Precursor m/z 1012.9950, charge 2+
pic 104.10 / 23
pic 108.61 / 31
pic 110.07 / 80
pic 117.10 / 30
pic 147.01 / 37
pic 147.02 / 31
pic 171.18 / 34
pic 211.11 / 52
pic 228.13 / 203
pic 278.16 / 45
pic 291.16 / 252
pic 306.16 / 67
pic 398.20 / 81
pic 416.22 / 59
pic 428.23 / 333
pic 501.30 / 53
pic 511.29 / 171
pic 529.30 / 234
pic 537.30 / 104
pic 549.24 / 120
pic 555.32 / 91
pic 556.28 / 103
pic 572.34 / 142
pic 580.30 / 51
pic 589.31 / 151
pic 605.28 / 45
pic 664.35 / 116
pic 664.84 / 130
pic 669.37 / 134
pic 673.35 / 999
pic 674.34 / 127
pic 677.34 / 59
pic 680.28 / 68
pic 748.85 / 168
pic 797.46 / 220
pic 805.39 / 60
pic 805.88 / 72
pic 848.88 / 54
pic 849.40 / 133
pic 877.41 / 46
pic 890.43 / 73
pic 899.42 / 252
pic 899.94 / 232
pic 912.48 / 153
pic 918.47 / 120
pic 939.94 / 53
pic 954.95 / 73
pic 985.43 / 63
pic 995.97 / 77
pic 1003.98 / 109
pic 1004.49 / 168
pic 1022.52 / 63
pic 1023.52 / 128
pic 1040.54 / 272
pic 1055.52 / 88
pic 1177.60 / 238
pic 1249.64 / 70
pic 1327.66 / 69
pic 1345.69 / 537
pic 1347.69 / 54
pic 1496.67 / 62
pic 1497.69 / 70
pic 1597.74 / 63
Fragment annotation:
291.16,y3
428.23,y4
556.28,y5
669.37,y6
797.46,y7
912.48,y8
1040.54,y9
1177.60,y10
589.31,y10 2+
1345.69,y12
673.35,y12 2+
1496.67,y13
748.85,y13 2+
805.39,y14 2+
899.42,y16 2+
228.13,b2
416.22,b4
529.30,b5
680.28,b6
985.43,b9
1597.74,b14
939.94,b17 2+
1022.52,y9-H2O
1023.52,y9-NH3
580.30,y10-H2O 2+
1327.66,y12-H2O
664.35,y12-H2O 2+
664.84,y12-NH3 2+
890.43,y16-H2O 2+
954.95,y17-NH3 2+
211.11,b2-NH3
398.20,b4-H2O
511.29,b5-H2O
1003.98,parent-H2O 2+
1004.49,parent-NH3 2+
306.16,internal PAH
549.24,internal PAHQD
677.34,internal PAHQDK
110.07,immonium H
Best candidate: VQTSLC[Trioxidation]PAHQDKLQHGSK
P(correct): 0.90
Other contenders: none in contention
Molecular formula: C83H137N27O30S
Calculated mass: 2023.9745 Da
Precursor mass error: +0.4 ppm
Backbone bonds with an ion: 13 of 17
From protein: Semenogelin-1 (SEMG1, P04279)
Position in protein: 234-251
Species: Homo sapiens
Order taken from the database: V1-Q2, T3-S4, P7-A8, G16-S17

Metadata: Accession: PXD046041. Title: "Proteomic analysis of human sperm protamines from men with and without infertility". Organism(s): Homo sapiens. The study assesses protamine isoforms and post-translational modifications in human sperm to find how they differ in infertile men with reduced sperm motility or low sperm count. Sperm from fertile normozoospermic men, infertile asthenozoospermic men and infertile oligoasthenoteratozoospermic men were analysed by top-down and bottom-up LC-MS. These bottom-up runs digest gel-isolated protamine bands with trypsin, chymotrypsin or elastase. Sample conditions: material: sperm; extract: acid-extracted protamines, gel bands of protamine 1 and 2. Digested with trypsin. Measurements were performed with Orbitrap Fusion Lumos as the instrument.